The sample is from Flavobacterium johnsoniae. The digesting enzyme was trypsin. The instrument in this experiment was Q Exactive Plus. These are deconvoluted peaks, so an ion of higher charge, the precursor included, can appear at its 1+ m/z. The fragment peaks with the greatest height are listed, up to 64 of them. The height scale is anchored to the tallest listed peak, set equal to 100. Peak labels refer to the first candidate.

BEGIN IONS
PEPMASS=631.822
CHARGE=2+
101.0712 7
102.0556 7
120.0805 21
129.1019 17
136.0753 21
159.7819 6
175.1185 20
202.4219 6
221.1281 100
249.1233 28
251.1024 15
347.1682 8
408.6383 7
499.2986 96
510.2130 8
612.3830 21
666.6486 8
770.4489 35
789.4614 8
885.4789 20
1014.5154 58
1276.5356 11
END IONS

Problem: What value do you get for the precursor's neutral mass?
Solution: 1261.629 Da, i.e. (m/z − 1.00728) × 2.

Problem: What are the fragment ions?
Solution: [(102.0556, "immonium E"), (120.0805, "immonium F"), (175.1185, "y1"), (221.1281, "a2"), (249.1233, "b2"), (499.2986, "y4"), (612.3830, "y5"), (770.4489, "y7"), (885.4789, "y8"), (1014.5154, "y9")]

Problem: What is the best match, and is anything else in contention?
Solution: TFEDSALPINR [99%]

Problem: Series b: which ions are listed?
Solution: b2.

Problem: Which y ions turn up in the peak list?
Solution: y1, y4, y5, y7, y8 and y9.

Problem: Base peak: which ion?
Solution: The peak at m/z 221.1281 comes from a2, that is, the first 2 residues (TF), charge 1+, minus CO.

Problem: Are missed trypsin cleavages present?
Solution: Missed sites: 0.